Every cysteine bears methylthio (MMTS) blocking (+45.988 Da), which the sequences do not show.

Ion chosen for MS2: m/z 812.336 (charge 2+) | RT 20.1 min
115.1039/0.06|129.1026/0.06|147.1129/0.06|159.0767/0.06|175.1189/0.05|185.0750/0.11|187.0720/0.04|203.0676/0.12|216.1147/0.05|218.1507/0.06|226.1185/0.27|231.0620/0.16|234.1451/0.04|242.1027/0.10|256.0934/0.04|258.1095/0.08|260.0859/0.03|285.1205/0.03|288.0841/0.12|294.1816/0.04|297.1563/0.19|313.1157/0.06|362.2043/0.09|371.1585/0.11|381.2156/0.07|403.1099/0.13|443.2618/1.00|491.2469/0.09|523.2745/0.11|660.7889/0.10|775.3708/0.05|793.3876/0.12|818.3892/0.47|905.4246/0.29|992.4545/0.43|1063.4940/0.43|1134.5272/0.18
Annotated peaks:
m/z 147.1129: y1 +K
m/z 234.1451: y2 +S
m/z 362.2043: y3 +Q
m/z 491.2469: y4 +E
m/z 818.3892: y7 +PTE
m/z 905.4246: y8 +S
m/z 992.4545: y9 +S
m/z 1063.4940: y10 +A
m/z 1134.5272: y11 +A
m/z 231.0620: b2 +DD
m/z 288.0841: b3 +G
m/z 403.1099: b4 +D
m/z 129.1026: y1-H2O
m/z 203.0676: a2
m/z 260.0859: a3
m/z 159.0767: internal SA
m/z 258.1095: internal EQ
Interpretation: DDGDSAASSPTEEQSK
P(correct): 99%
PTMs: none; Protein: MARCKS like 1 (MARCKSL1, Q5ZKS0); Residues whose order the peaks leave open: P10-E12

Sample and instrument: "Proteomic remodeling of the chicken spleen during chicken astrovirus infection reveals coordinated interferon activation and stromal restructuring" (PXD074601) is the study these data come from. The analysed material came from Gallus gallus. Experimental condition: strain: specific-pathogen-free White Leghorn; material: spleen; time: 4 days post-infection. The protease here was trypsin. The measurements were made on Q Exactive.